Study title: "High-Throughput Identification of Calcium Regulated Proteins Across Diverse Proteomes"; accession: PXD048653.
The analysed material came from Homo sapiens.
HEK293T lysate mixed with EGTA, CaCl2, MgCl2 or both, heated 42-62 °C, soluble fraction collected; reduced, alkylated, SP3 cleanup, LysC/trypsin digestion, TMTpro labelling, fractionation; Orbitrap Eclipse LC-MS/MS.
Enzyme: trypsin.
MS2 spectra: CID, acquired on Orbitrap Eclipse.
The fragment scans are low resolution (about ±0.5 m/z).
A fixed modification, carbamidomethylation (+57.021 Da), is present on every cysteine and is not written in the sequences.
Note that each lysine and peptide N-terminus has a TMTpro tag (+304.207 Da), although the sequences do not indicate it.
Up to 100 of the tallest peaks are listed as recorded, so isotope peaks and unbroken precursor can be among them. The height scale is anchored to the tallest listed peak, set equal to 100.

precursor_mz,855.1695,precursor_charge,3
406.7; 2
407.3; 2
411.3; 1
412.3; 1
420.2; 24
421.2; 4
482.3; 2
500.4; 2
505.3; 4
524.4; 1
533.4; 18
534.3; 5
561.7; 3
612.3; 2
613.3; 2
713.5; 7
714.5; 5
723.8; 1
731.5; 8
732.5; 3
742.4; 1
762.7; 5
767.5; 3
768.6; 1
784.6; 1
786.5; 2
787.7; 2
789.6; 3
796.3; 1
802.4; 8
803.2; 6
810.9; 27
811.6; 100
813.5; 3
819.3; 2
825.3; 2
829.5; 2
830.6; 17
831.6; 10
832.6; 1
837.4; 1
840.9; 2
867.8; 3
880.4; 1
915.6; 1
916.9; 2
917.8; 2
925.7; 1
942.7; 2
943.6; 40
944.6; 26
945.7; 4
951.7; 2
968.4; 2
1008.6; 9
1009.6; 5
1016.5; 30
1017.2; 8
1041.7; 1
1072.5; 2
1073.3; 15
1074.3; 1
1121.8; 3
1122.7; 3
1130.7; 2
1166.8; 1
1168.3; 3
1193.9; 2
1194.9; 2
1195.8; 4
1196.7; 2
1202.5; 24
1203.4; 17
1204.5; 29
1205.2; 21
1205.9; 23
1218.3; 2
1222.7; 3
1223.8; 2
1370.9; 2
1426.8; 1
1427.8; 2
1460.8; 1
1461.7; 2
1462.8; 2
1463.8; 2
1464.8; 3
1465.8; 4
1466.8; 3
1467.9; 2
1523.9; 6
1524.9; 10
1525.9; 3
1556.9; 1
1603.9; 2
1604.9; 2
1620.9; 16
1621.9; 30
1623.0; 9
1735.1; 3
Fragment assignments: 420.2 (b1) | 421.2 (b1+i) | 533.4 (b2) | 534.3 (b2+i) | 731.5 (b4) | 732.5 (b4+i) | 762.7 (y11(2+)) | 767.5 (y3) | 768.6 (y3+i) | 810.9 (y12(2+)) | 830.6 (b5) | 831.6 (b5+i) | 867.8 (y13(2+)) | 943.6 (b6) | 944.6 (b6+i) | 1008.6 (y6) | 1009.6 (y6+i) | 1016.5 (y16(2+)) | 1121.8 (y7) | 1222.7 (y8) | 1223.8 (y8+i) | 1523.9 (y11) | 1620.9 (y12)
ID: DLPTVLPPGFTIGAICKR
How sure: 99%
Formula: C105[13C]14H197N25[15N]4O30S
Error: +0.5 ppm
Bond coverage: 10 of 17
From protein: Porphobilinogen deaminase (HMBS, P08397)
Position in protein: 99-116
Protein's organism: Homo sapiens
Precursor neutral mass: 2562.487 Da
Order not shown by the fragments: P3-T4, P8-F10, G13-I15, C16-R18